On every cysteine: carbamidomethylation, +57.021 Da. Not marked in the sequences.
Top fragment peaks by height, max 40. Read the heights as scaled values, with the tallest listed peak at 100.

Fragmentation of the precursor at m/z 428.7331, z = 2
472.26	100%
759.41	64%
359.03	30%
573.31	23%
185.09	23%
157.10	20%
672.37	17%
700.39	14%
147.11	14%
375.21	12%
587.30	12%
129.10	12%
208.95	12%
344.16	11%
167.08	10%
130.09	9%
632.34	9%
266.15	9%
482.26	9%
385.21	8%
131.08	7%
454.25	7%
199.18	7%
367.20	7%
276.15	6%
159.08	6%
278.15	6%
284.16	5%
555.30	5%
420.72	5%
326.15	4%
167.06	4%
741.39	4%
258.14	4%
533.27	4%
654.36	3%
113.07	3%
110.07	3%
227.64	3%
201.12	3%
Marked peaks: 472.26 y4, 759.41 y7, 573.31 y5, 185.09 b2, 157.10 a2, 672.37 y6, 147.11 y1, 375.21 y3, 129.10 y1-18, 167.08 b2-18, 130.09 y1-17, 266.15 b3-18, 482.26 b5, 385.21 b4, 454.25 y4-18, 367.20 b4-18, 278.15 y2, 284.16 b3, 555.30 y5-18, 741.39 y7-18, 654.36 y6-18, 201.12 internal VT
Ranking:
1. PSVTPPMK - 99%
PTMs: none
Formula: C38H65N9O11S
Theoretical neutral mass: 855.4524 Da
Protein match: Serine-rich single-pass membrane protein 1 (SSMEM1, Q8WWF3)
Location: 218-225
Species: Homo sapiens
Observed mass: 855.452 Da
Stretches of unproven order: none

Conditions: Organism(s): Homo sapiens. Digestion: trypsin. MS2 fragmentation method: HCD.